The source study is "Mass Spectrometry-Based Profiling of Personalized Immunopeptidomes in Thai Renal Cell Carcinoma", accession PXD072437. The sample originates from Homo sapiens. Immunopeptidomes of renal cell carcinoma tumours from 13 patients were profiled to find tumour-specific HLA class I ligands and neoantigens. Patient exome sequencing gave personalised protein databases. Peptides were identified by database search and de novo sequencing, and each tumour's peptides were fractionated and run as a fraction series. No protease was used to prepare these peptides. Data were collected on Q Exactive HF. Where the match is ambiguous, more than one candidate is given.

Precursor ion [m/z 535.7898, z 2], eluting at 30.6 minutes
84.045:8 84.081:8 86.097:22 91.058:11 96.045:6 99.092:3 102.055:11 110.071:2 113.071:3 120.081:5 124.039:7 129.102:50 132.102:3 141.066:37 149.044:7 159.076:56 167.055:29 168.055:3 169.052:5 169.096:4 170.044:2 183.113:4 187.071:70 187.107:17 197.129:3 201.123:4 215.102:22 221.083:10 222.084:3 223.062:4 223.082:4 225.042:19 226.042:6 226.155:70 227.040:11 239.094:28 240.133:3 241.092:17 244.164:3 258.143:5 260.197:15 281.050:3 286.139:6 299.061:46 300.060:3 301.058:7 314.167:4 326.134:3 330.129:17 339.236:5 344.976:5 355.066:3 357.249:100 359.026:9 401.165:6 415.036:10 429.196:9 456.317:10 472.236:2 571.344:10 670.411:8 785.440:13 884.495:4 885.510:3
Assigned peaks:
- 357.249: y3
- 187.071: b2
- 159.076: a2
- 86.097: immonium L/I
- 330.129: int(DVD)
- 260.197: y2
- 785.440: y7
- 102.055: immonium E
- 571.344: y5
- 456.317: y4
- 429.196: int(VDVD)
- 84.045: immonium E-H2O
- 84.081: immonium K-NH3
- 670.411: y6
- 286.139: b3
- 401.165: b4
- 339.236: y3-H2O
- 258.143: a3
- 132.102: y1
Best match: GEVDVDVPKL
Chance of being right: 0.99
PTMs: none; Precursor mass error: -0.5 ppm; Matched intensity: 43%; From protein: Neuroblast differentiation-associated protein AHNAK (AHNAK, Q09666); Stretches of unproven order: G1-E2